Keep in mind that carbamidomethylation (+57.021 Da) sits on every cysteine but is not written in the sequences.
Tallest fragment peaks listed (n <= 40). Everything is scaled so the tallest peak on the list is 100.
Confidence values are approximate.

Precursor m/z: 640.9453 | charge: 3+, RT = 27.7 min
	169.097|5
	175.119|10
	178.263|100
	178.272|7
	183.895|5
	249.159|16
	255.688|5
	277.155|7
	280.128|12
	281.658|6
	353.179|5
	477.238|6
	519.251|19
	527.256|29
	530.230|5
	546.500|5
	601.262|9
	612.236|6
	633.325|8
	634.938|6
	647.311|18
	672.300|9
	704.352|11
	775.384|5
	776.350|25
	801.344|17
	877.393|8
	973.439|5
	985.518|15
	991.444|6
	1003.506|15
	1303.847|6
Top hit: PAMETAAEENTEQSQER 99%
PTMs: none; Formula: C75H121N23O34S; Precursor mass error: -1.4 ppm; Intensity explained: 35%; Residues whose order the peaks leave open: P1-A2, M3-T5, S14-E16
Annotated peaks:
	169.097|5 [b2]
	175.119|10 [y1]
	178.263|100 [unassigned]
	178.272|7 [unassigned]
	183.895|5 [unassigned]
	249.159|16 [unassigned]
	255.688|5 [unassigned]
	277.155|7 [unassigned]
	280.128|12 [unassigned]
	281.658|6 [unassigned]
	353.179|5 [unassigned]
	477.238|6 [unassigned]
	519.251|19 [y4]
	527.256|29 [unassigned]
	530.230|5 [b5]
	546.500|5 [unassigned]
	601.262|9 [b6]
	612.236|6 [unassigned]
	633.325|8 [unassigned]
	634.938|6 [precursor-H2O(3+)]
	647.311|18 [y5]
	672.300|9 [b7]
	704.352|11 [unassigned]
	775.384|5 [unassigned]
	776.350|25 [y6]
	801.344|17 [b8]
	877.393|8 [y7]
	973.439|5 [y8-H2O]
	985.518|15 [unassigned]
	991.444|6 [y8]
	1003.506|15 [unassigned]
	1303.847|6 [unassigned]

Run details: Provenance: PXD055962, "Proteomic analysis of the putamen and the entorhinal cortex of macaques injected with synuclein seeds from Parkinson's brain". The sample: organism: Papio (baboon). The protein sample was treated with trypsin for digestion. Instrument: Orbitrap Fusion Lumos, HCD.